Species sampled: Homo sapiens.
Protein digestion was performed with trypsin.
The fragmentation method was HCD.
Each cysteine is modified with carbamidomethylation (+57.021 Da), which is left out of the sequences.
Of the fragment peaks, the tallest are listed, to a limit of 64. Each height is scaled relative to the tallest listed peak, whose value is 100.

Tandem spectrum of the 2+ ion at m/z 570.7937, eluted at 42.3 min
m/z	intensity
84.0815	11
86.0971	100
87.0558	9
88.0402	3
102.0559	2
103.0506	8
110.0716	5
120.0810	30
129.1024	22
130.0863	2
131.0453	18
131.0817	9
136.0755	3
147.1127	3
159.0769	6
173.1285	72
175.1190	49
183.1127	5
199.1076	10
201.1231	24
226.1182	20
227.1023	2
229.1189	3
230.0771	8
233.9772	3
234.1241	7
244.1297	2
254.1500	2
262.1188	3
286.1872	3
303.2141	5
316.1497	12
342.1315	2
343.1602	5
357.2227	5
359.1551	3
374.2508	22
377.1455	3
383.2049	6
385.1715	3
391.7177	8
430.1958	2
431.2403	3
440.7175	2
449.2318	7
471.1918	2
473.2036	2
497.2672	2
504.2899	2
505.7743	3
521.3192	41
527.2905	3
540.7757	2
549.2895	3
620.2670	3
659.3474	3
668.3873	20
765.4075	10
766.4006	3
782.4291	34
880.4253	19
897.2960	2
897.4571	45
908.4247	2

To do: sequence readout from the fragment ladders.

Converting the precursor at m/z 570.7937 (2+) to neutral mass gives 1139.573 Da.

The y-ion series, read from the C-terminus, with a start of 19.018 (water plus a proton):
y1 175.1190: +156.1012 = R
y2 303.2141: +128.0951 = K
y3 374.2508: +71.0367 = A
y4 521.3192: +147.0684 = F
y5 668.3873: +147.0681 = F
y6 782.4291: +114.0418 = N
y7 897.4571: +115.0280 = D
Mass difference, last y ion to MH+: 243.12 = perhaps D + K, or R + S (order unknown)

For the b series, read from the N-terminus and start from a proton (1.007):
b1 131.0453: +130.0380 = S with the terminal +43.01
b2 244.1297: +113.0844 = L/I
b3 359.1551: +115.0254 = D
b4 473.2036: +114.0485 = N
b5 620.2670: +147.0634 = F

Peptide: [Carbamyl]-SLDNFFAKR | calculated mass: 1139.572 Da. The mass differences alone cannot distinguish L from I.

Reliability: firm
Assignments: 86.10 is imm L/I; 175.12 is y1; 897.46 is y7; 521.32 is y4; 782.43 is y6; 120.08 is imm F; 201.12 is int(LD-CO); 374.25 is y3; 668.39 is y5; 226.12 is b2-H2O; 880.43 is y7-NH3; 131.05 is b1; 84.08 is imm K-NH3; 765.41 is y6-NH3; 87.06 is imm N; 103.05 is a1; 230.08 is int(DN); 391.72 is y6^2; 234.12 is int(NF-CO); 449.23 is y7^2; 383.20 is y6-NH3^2; 357.22 is y3-NH3; 343.16 is int(LDN); 303.21 is y2; 620.27 is b5; 88.04 is imm D; 262.12 is int(NF); 359.16 is b3; 229.12 is int(LD); 505.77 is y8^2; 377.15 is int(DNF); 286.19 is y2-NH3; 504.29 is y4-NH3; 244.13 is b2; 440.72 is y7-NH3^2; 473.20 is b4